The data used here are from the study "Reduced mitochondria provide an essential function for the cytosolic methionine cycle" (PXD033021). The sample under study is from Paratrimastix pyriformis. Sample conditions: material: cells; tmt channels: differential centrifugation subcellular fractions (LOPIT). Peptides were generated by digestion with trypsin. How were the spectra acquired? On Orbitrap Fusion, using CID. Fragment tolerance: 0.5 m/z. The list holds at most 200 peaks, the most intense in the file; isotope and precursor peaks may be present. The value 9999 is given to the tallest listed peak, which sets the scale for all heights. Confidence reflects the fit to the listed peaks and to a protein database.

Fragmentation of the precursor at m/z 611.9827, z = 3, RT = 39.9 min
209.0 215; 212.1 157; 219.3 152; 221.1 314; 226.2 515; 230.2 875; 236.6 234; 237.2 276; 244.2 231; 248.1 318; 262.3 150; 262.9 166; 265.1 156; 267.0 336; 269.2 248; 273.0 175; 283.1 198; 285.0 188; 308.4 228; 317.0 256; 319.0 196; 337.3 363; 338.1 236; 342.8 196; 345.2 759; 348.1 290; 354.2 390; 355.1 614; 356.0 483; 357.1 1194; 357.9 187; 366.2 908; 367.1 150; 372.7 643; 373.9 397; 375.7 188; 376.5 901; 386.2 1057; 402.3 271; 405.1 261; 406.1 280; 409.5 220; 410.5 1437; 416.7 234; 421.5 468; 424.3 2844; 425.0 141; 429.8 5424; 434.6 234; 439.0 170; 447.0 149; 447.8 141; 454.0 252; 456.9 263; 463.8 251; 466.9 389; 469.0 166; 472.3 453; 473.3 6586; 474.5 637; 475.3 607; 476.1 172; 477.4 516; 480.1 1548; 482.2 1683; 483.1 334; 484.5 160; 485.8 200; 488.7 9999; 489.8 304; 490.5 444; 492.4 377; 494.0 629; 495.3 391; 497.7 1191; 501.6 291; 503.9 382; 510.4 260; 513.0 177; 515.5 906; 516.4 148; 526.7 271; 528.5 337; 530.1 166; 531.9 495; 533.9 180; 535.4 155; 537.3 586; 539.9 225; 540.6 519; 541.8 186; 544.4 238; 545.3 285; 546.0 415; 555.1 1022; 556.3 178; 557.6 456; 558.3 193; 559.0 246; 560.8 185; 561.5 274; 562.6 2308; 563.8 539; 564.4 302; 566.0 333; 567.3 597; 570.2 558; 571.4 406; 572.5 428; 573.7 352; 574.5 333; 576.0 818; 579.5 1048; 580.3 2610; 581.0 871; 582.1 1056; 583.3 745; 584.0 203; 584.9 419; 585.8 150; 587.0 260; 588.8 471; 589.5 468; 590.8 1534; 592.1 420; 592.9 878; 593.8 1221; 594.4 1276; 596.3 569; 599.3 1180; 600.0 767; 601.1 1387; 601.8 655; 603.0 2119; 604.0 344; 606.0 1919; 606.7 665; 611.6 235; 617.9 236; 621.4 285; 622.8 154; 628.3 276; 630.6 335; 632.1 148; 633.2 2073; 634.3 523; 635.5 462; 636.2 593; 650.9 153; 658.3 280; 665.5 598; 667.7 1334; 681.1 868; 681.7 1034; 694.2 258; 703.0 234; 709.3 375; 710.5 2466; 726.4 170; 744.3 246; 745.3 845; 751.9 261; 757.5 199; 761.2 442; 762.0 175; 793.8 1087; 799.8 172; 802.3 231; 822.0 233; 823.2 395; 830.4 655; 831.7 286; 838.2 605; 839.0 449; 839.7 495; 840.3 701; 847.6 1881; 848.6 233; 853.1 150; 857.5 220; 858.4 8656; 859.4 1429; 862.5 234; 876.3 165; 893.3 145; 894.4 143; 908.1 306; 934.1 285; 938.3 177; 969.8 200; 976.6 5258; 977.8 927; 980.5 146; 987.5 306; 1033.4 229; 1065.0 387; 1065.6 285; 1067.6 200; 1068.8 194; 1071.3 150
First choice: [+229.1629]-DHEVHEPQC[+57.0215]PK[+229.1629] [0.99]
Precursor error: +1.0 ppm; Share of listed intensity explained: 43%; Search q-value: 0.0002; Source protein: RING-type E3 ubiquitin transferase (PAPYR_2089, A0ABQ8UTV3); Location: 101-111; Protein's organism: Paratrimastix pyriformis; Measured neutral mass: 1832.926 Da
Ion assignments: b1 (345.2), b5++ (424.3), y5++ (429.8), y2 (473.3), y2 isotope (474.5), b2 (482.2), b2 isotope (483.1), b6++ (488.7), y7++ (562.6), p-H2O+++ (606.0), y3 (633.2), y3 isotope (634.3), b9++ (681.7), b4 (710.5), y10++ (745.3), b5 (847.6), b5 isotope (848.6), y5 (858.4), y5 isotope (859.4), b6 (976.6), b6 isotope (977.8), y6 (987.5)